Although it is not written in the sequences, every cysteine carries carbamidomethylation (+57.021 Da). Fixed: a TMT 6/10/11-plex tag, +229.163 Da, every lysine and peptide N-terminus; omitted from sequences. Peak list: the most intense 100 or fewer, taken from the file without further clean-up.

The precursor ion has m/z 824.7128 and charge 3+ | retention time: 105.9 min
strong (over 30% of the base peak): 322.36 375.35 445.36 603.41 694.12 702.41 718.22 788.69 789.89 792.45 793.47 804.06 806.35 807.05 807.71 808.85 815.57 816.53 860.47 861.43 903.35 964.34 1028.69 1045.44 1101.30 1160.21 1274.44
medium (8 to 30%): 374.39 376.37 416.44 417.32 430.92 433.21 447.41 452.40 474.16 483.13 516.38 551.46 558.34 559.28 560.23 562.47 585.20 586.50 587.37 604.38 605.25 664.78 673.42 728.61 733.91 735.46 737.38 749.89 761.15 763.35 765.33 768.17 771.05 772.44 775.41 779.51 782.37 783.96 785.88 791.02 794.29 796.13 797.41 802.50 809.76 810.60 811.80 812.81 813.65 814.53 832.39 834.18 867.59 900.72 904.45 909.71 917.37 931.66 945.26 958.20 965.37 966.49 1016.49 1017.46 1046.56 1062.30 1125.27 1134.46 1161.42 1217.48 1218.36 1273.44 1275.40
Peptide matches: {"ESWEAALTCACPGHDTGQPR": "strong, 90%"}
Modified residues: only the fixed ones
Matched intensity: 11%
Bonds covered: 8 of 19
Organism: Homo sapiens
Neutral mass: 2471.117 Da
Fragment assignments: y5 (558.34); y6 (673.42); b5 (832.39); y8 (867.59); b14 2+ (900.72); b6 (903.35); b6 isotope (904.45); b15 2+ (958.20); y9 (964.34); y9 isotope (965.37); b7 (1016.49); b18 2+ (1101.30)

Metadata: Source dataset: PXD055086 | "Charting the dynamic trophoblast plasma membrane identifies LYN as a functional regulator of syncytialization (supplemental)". The sample was prepared from Homo sapiens. Sample details: extract: streptavidin enrichment of proximity-biotinylated plasma membrane proteins. Protease: trypsin. Instrument: Orbitrap Fusion Lumos (fragmentation by CID). MS2 resolution: low (0.5 m/z tolerance).